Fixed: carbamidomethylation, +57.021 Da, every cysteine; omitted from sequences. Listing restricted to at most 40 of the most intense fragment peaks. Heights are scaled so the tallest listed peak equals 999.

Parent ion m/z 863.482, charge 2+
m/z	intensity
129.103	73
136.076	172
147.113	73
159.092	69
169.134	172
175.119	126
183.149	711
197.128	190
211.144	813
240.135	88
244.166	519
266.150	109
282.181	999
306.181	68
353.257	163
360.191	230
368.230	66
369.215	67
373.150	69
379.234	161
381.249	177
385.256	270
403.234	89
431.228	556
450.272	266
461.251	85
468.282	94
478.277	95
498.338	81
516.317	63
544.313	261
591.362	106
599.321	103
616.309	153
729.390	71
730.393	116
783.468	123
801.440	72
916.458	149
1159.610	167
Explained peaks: [(147.113, "y1"), (244.166, "y2"), (616.309, "y5"), (729.390, "y6"), (1159.610, "y10"), (211.144, "b2"), (282.181, "b3"), (381.249, "b4"), (468.282, "b5"), (129.103, "y1-H2O"), (450.272, "b5-H2O"), (183.149, "a2"), (353.257, "a4"), (169.134, "internal VP-CO"), (197.128, "internal VP"), (360.191, "internal PVY"), (373.150, "internal WAD"), (431.228, "internal PVYA"), (544.313, "internal PVYAI"), (730.393, "internal PVYAIW"), (136.076, "Imm-Y"), (159.092, "Imm-W")]
Possible sequences:
1) PLAVSVPVYAIWADPK (confidence 99%)
Chemical formula: C84H128N18O21
Backbone bonds with an ion: 9 of 15
From protein: Peptidoglycan D,D-transpeptidase FtsI (ftsI, B4F117)
Protein positions: 90-105
Species: Proteus mirabilis
Neutral mass: 1724.949 Da

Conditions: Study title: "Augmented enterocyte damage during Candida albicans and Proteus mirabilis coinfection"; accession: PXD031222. Species in the dataset: Candida albicans and Proteus mirabilis HI4320. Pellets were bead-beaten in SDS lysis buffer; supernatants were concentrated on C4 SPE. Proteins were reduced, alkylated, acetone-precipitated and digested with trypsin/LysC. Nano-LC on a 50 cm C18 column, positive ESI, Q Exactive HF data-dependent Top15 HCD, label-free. Sample details: strain: HI4320; medium: KBM cell culture medium; treatment: none (unconditioned medium); time: 5 h. Digestion enzyme: trypsin. These spectra were measured on Q Exactive HF.